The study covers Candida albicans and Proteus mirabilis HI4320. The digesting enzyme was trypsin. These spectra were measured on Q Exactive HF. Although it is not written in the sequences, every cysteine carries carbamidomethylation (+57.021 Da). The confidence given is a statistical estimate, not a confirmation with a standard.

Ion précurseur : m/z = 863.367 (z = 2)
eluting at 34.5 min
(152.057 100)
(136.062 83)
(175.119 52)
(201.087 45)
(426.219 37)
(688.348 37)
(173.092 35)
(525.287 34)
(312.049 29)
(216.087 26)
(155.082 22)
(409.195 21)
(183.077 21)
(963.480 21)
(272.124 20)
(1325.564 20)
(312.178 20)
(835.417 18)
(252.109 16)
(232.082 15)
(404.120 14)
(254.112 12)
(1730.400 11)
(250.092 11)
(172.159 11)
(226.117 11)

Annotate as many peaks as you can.
175.119 -> y1 | 312.178 -> y2 | 426.219 -> y3 | 525.287 -> y4 | 688.348 -> y5 | 835.417 -> y6 | 963.480 -> y7 | 1325.564 -> y10 | 201.087 -> b2 | 272.124 -> b3 | 409.195 -> y3-17 | 183.077 -> b2-18 | 254.112 -> b3-18 | 173.092 -> a2 | 252.109 -> internal-NH | 404.120 -> internal-CDQ

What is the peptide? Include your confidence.
EAAESCDQFYVNHR, probability 99%

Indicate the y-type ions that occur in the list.
y1, y2, y3, y4, y5, y6, y7 and y10.